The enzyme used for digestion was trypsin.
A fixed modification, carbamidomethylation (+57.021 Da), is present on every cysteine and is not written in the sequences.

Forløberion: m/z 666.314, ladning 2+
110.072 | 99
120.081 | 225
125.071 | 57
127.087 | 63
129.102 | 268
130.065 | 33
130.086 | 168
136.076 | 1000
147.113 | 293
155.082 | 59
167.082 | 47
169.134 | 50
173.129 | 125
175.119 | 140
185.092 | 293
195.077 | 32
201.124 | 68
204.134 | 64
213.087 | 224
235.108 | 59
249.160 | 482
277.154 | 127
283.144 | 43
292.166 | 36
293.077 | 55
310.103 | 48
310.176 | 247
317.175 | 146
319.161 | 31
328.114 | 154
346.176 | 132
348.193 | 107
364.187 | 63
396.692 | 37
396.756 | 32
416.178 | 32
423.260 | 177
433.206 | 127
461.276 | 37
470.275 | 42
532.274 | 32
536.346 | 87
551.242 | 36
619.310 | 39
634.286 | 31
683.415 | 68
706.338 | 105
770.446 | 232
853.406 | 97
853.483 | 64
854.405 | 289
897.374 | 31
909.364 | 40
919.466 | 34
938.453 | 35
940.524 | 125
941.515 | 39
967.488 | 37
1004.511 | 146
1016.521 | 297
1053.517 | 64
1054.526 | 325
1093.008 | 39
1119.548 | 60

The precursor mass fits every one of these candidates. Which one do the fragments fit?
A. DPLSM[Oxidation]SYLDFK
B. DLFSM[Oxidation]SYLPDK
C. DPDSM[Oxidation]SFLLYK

DPDSM[Oxidation]SFLLYK, labeled C.

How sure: confident
Fragment assignments: 147.113 y1 | 310.176 y2 | 423.260 y3 | 536.346 y4 | 683.415 y5 | 770.446 y6 | 1004.511 y8 | 1119.548 y9 | 213.087 b2 | 328.114 b3 | 909.364 b8 | 129.102 y1-H2O | 130.086 y1-NH3 | 292.166 y2-H2O | 853.483 y7-CH4SO | 195.077 b2-H2O | 310.103 b3-H2O | 185.092 a2 | 235.108 int SF | 249.160 int LY-CO | 277.154 int LY | 348.193 int SFL | 461.276 int SFLL | 120.081 immonium F | 136.076 immonium Y